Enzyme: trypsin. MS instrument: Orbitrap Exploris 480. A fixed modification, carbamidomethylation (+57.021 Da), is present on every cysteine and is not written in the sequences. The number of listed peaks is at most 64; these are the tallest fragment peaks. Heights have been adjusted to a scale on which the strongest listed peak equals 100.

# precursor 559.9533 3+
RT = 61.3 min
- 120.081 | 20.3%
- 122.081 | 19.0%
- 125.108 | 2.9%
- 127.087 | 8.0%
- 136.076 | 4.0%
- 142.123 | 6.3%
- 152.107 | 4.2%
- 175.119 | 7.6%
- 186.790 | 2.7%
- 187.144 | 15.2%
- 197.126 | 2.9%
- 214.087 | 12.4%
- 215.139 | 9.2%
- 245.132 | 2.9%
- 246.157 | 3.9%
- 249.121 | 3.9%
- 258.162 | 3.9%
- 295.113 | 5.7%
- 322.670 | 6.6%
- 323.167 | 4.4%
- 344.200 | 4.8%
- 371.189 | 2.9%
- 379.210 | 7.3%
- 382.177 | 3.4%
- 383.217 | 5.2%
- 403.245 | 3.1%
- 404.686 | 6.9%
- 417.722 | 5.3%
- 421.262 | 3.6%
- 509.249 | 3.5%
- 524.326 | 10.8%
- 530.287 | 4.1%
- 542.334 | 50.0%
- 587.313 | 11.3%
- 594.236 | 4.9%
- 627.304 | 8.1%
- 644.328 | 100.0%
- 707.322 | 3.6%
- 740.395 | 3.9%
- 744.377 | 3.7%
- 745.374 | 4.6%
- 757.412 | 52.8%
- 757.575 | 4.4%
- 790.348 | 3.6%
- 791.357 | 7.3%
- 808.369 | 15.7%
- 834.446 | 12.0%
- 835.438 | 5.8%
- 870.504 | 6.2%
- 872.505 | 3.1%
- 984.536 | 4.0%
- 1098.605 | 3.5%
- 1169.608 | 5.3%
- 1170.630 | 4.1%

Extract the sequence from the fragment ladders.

Precursor m/z 559.9533 at 3+ works out to 1676.838 Da neutral mass.

y ladder, read from the C-terminal end, beginning with water plus a proton (19.018):
y1 175.119: +156.101 = R
y2 246.157: +71.038 = A
y3 383.217: +137.060 = H
y4 530.287: +147.070 = F
y5 587.313: +57.026 = G
y6 644.328: +57.015 = G
y7 757.412: +113.084 = L/I
y8 870.504: +113.092 = L/I
y9 984.536: +114.032 = N
y11 1169.608: +185.072 = a gap (could be A + N, or G + Q, in either order)
Last y ion to whole peptide (MH+): 508.24 = a gap (residues unknown)

b series read N-terminus first; origin at a proton (1.007):
b2 215.139: +214.132 = a gap (could be L/I + T, in either order)
b4 509.249: +294.110 = a gap (could be F + M(+15.99), or M + Y, in either order)
b 808.369: +299.120 = a gap (residues unknown)

These singly charged ions give only part of the sequence: [214.132 Da][294.110 Da][185.072 Da]NLLGGFHAR. L is written for L/I.

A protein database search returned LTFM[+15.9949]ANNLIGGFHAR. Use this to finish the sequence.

LT accounts for the 214.132 gap (calc. 214.132).
FM[+15.9949] accounts for the 294.110 gap (calc. 294.104).
AN accounts for the 185.072 gap (calc. 185.080).
Calculated mass 1676.846 Da; observed 1676.838 Da.

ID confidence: near certain, 99%
Annotated peaks: y1 175.119, y2 246.157, y3 383.217, y4 530.287, y5 587.313, y6 644.328, y6^2 322.670, y7 757.412, y7^2 379.210, y8 870.504, y9 984.536, y11 1169.608, b2 215.139, b4 509.249, b7 808.369, y6-NH3 627.304, y7-NH3 740.395, b2-H2O 197.126, b3-H2O 344.200, b7-H2O 790.348, a2 187.144, int(FM[+15.9949]) 295.113, F immonium 120.081